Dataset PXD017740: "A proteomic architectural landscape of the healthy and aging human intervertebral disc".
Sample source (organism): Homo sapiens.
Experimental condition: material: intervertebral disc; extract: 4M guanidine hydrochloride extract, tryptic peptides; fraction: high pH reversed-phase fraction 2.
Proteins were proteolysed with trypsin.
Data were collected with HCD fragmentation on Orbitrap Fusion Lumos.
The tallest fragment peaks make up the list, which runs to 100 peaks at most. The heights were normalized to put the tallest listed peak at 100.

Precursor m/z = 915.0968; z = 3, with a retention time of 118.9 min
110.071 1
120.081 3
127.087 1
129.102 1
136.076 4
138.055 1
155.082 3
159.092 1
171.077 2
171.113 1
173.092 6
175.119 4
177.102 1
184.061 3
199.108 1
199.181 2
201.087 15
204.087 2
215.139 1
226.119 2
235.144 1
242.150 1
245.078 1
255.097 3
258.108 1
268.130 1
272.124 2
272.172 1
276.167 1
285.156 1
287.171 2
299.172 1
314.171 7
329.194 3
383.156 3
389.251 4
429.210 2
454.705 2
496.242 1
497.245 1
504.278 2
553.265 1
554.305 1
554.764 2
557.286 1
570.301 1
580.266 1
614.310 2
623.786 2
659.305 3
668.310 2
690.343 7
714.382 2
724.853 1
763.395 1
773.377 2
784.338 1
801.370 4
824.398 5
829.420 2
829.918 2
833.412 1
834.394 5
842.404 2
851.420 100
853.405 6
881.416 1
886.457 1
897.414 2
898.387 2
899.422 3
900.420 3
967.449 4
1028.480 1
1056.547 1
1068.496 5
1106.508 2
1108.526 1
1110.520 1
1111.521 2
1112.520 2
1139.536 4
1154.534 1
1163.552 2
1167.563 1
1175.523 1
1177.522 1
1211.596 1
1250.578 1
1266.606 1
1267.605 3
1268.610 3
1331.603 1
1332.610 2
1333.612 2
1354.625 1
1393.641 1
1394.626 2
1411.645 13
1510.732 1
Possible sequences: {"AEILGNWNM[+57.0215]FVGSQATNYGEDLTR": 0.25}
Neutral mass: 2742.269 Da
Annotation: 175.119: y1+ | 276.167: y2+ | 389.251: y3+ | 504.278: y4+ | 690.343: y6+ | 853.405: y7+ | 967.449: y8+ | 1068.496: y9+ | 1139.536: y10+ | 1267.605: y11+ | 1354.625: y12+ | 1411.645: y13+ | 201.087: b2+ | 314.171: b3+ | 1250.578: y11-NH3+ | 1393.641: y13-H2O+ | 1394.626: y13-NH3+ | 881.416: b8-NH3+ | 173.092: a2+ | 285.156: int. LGN | 120.081: Imm-F | 136.076: Imm-Y | 159.092: Imm-W | 1268.610: y11+ isotope